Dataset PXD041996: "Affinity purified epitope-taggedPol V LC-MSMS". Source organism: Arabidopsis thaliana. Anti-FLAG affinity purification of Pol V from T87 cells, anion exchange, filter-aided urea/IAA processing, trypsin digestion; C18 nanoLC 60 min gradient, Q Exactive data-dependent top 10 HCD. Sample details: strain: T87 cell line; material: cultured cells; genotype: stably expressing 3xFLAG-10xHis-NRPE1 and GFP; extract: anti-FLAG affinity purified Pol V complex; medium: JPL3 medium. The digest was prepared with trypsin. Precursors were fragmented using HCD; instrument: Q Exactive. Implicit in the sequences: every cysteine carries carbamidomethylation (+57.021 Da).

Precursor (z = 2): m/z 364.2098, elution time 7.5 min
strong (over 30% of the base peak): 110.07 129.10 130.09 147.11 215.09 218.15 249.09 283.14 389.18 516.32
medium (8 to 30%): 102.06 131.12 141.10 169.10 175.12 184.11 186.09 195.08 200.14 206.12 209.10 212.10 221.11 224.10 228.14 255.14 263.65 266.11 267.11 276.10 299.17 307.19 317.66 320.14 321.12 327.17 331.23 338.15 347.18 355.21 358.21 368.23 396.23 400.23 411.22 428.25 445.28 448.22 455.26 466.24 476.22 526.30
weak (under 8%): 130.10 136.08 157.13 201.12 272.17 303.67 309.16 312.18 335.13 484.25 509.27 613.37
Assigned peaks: 147.11: y1, 218.15: y2, 331.23: y3, 445.28: y4, 516.32: y5, 613.37: y6, 307.19: y6++, 212.10: b2, 283.14: b3, 129.10: y1-H2O, 130.09: y1-NH3, 200.14: y2-H2O, 201.12: y2-NH3, 428.25: y4-NH3, 195.08: b2-NH3, 266.11: b3-NH3, 184.11: a2, 255.14: a3, 299.17: ANL internal, 396.23: PANL internal
Match: NPANLAK (prob. 99%)
Modifications: none | Elemental formula: C31H54N10O10 | Mass error: +3.6 ppm | Intensity explained: 45%